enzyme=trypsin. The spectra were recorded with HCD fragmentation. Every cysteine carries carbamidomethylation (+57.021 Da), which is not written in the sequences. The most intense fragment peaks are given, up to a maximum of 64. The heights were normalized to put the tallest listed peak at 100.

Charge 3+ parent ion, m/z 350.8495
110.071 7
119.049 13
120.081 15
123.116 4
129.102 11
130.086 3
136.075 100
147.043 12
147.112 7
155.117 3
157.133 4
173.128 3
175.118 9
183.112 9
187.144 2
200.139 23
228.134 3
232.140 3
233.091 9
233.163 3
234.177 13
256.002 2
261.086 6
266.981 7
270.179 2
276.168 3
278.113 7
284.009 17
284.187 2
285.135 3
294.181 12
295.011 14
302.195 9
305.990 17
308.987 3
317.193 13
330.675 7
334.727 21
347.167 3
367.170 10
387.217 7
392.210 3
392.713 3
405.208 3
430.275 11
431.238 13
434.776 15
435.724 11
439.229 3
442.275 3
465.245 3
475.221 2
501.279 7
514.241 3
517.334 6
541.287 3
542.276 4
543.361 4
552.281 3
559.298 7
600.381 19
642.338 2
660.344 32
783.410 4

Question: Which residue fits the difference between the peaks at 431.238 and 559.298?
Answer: The residue mass of glutamine (Q) is 128.059, which matches the gap of 128.060.

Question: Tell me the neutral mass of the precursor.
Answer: Computed: 1049.527 Da. Method: (m/z − 1.00728) × 3.

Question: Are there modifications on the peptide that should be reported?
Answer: No modifications to list.

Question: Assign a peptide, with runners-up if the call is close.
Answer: YNLTQHFK, 99%

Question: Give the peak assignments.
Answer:
ion	m/z
imm. Y	136.075
y5	660.344
internal NL-CO	200.139
imm. F	120.081
y3	431.238
y2	294.181
y1-H2O	129.102
y7-NH3++	435.724
internal TQH	367.170
y4	559.298
y1	147.112
imm. H	110.071
b2	278.113
y5++	330.675
y6++	387.217
b2-NH3	261.086
y4-H2O	541.287
y2-H2O	276.168
y1-NH3	130.086
internal TQHF	514.241
internal HF	285.135
internal NL	228.134
b4-NH3	475.221
y5-H2O	642.338

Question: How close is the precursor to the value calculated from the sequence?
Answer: The theoretical m/z is 350.8504, which gives an error of -2.6 ppm.